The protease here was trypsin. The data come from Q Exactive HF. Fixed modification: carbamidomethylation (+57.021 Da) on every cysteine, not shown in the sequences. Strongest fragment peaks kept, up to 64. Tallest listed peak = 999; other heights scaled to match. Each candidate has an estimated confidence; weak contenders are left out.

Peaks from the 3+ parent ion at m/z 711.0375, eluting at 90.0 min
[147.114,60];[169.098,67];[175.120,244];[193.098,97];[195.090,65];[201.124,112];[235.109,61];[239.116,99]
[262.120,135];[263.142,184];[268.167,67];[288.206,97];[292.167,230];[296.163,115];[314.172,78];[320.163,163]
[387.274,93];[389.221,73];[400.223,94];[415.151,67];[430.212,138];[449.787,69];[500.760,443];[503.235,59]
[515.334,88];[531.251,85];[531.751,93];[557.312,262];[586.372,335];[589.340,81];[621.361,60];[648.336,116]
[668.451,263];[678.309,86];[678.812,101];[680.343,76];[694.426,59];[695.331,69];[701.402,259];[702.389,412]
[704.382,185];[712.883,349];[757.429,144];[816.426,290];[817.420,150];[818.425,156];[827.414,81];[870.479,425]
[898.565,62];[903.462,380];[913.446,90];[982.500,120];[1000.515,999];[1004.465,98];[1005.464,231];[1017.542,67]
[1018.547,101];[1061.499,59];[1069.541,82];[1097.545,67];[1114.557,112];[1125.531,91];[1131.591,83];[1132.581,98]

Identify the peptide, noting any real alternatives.
- [+42.0106]-ASIKPYPAFNPSDDAQVLR: almost certain

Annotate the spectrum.
int. PA (169.098), y1 (175.120), int. SI (201.124), int. FN (262.120), y2 (288.206), b3-H2O (296.163), b3 (314.172), y3 (387.274), int. KPY (389.221), b7++ (400.223), int. PSDD (415.151), int. PAFN (430.212), y9++ (500.760), y4 (515.334), y5 (586.372), y6 (701.402), b6 (702.389), y7 (816.426), b8 (870.479), y8 (903.462), b17-H2O++ (913.446), y9-H2O (982.500), y9 (1000.515), b9 (1017.542), y10 (1114.557), b10 (1131.591)

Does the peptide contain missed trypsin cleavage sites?
No missed cleavages.

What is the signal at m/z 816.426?
Ion: y7. m/z: 816.426. Corresponds to the last 7 residues (DDAQVLR), charge 1+.

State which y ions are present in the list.
y1, y2, y3, y4, y5, y6, y7, y8, y9 and y10.